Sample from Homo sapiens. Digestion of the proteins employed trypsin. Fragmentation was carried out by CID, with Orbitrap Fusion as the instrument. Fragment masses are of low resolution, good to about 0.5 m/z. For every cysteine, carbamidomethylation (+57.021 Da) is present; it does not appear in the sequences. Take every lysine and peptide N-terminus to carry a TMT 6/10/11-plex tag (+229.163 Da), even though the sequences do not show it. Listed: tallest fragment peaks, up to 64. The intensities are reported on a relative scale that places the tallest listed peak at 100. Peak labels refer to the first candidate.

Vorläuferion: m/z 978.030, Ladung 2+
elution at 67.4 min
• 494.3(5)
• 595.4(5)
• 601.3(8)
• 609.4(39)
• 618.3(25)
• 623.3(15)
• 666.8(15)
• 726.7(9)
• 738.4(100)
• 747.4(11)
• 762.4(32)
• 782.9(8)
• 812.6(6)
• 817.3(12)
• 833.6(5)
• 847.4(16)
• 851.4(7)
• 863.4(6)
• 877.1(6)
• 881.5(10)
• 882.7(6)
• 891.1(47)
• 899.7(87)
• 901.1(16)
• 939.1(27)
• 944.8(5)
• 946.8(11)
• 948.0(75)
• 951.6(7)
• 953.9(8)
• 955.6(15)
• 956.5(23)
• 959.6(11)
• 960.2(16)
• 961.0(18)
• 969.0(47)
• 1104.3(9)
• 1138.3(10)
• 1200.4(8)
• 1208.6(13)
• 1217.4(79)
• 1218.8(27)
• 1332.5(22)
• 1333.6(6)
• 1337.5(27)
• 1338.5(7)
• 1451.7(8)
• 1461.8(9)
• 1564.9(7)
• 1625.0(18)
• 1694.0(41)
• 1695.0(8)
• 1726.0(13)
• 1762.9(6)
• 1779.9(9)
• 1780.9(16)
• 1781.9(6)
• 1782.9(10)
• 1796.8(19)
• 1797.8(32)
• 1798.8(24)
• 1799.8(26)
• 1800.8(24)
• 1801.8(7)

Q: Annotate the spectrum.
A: 618.3 (y5+), 747.4 (y6+), 1217.4 (y8+), 609.4 (y8++), 1332.5 (y9+), 666.8 (y9++), 1461.8 (y10+), 1625.0 (y11+), 494.3 (b2+), 623.3 (b3+), 738.4 (b4+), 851.4 (b5+), 1208.6 (b6+), 1337.5 (b7+), 1451.7 (b8+), 1564.9 (b9+), 782.9 (b9++), 1694.0 (b10+), 1780.9 (b11+), 891.1 (b11++), 601.3 (y5-NH3+), 833.6 (b5-H2O+), 1762.9 (b11-H2O+), 595.4 (a3+), 969.0 (precursor-H2O++), 1333.6 (y9+ M+1), 1338.5 (b7+ M+1), 1695.0 (b10+ M+1), 1781.9 (b11+ M+1)

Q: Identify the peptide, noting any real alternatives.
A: TYEDIKENLESR
Match confidence: 0.99